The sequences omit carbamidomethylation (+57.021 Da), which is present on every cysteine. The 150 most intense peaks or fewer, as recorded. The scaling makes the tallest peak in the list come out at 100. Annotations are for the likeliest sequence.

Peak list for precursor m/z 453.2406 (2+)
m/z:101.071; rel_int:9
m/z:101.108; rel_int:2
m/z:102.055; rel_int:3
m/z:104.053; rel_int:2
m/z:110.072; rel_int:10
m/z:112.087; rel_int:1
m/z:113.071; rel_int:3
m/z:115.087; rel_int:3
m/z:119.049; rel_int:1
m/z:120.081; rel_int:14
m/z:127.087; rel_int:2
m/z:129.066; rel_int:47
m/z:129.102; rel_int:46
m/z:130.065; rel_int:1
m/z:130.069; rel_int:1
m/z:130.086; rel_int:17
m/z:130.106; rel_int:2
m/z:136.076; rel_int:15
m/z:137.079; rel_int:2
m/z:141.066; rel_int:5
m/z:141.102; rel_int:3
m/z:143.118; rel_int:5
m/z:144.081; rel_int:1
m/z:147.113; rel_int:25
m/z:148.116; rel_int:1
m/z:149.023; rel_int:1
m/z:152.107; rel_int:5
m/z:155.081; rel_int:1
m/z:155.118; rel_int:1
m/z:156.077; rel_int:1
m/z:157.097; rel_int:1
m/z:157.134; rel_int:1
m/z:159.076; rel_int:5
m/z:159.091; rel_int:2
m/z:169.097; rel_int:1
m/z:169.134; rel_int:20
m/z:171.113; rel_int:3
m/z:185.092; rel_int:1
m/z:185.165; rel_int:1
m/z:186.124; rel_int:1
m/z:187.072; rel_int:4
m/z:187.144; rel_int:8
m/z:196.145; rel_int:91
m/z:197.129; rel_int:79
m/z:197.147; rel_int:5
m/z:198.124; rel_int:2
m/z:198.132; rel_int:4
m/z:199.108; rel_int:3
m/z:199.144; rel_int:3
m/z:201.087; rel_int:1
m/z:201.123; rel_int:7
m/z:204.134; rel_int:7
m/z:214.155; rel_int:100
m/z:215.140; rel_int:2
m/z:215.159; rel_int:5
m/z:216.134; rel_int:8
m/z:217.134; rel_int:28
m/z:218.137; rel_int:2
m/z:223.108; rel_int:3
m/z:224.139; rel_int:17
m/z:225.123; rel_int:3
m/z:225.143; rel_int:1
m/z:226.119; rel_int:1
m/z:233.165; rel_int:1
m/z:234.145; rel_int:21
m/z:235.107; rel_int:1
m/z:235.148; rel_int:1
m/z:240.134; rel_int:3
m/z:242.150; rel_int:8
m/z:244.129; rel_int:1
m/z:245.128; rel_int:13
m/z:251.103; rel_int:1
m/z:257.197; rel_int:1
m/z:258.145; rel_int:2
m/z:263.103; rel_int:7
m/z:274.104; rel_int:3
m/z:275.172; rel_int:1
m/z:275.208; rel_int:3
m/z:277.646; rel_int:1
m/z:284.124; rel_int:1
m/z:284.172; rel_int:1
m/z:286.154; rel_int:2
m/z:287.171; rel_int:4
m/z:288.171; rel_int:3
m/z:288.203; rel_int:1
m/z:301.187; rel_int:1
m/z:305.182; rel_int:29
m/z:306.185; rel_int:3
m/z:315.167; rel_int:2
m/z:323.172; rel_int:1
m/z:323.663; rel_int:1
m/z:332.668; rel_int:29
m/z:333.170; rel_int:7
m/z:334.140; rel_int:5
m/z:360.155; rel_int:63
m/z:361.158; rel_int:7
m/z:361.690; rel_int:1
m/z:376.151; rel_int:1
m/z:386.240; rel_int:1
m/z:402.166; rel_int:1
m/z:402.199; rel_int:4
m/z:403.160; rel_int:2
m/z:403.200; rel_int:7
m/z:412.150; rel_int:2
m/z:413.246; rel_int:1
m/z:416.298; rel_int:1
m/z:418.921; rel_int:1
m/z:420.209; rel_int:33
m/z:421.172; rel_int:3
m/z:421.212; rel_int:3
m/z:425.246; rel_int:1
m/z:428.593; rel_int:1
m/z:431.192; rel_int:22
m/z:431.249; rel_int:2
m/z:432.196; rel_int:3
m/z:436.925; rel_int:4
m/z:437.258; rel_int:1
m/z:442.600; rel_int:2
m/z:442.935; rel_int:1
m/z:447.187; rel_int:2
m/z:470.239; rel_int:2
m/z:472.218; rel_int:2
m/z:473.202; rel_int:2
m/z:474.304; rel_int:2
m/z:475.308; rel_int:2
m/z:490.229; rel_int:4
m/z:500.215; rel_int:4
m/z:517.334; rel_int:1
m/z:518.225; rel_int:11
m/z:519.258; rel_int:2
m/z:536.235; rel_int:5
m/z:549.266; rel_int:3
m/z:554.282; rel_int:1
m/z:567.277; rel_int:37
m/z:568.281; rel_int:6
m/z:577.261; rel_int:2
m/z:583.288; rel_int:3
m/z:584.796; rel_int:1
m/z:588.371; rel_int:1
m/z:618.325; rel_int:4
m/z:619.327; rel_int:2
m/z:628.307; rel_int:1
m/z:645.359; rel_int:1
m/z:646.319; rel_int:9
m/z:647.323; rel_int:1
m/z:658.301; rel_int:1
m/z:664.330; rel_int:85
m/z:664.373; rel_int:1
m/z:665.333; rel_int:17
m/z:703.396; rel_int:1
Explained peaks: 147.11 y1 +K, 234.15 y2 +S, 305.18 y3 +A, 420.21 y4 +D, 567.28 y5 +F, 664.33 y6 +P, 332.67 y6++, 242.15 b2 +QI, 129.10 y1-H2O, 130.09 y1-NH3, 216.13 y2-H2O, 287.17 y3-H2O, 402.20 y4-H2O, 549.27 y5-H2O, 646.32 y6-H2O, 323.66 y6-H2O++, 224.14 b2-H2O, 225.12 b2-NH3, 583.29 b5-H2O, 101.07 a1, 214.16 a2, 141.07 internal AS-H2O, 159.08 internal AS, 187.07 internal DA, 217.13 internal PF-CO, 235.11 internal FD-CO, 245.13 internal PF, 263.10 internal FD, 274.10 internal DAS, 334.14 internal FDA, 360.16 internal PFD, 421.17 internal FDAS, 431.19 internal PFDA, 518.23 internal PFDAS, 101.11 imm K, 120.08 imm F, 148.12 y1 isotope, 215.16 a2 isotope, 218.14 internal PF-CO isotope, 225.14 b2-H2O isotope, 235.15 y2 isotope, 306.19 y3 isotope, 333.17 y6++ isotope, 361.16 internal PFD isotope, 421.21 y4 isotope, 432.20 internal PFDA isotope, 568.28 y5 isotope, 647.32 y6-H2O isotope, 665.33 y6 isotope
First choice: QIPFDASK (0.99)
Error: +1.3 ppm | Matched intensity: 61% | Bonds covered: 6 of 7 | Source protein: Scinderin (Scin, Q60604)

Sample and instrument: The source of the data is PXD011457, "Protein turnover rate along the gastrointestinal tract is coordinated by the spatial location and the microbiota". The material is from Mus musculus. The sample: fraction: SAX fraction pH 11. Proteolysis: trypsin. Fragmentation was done with HCD.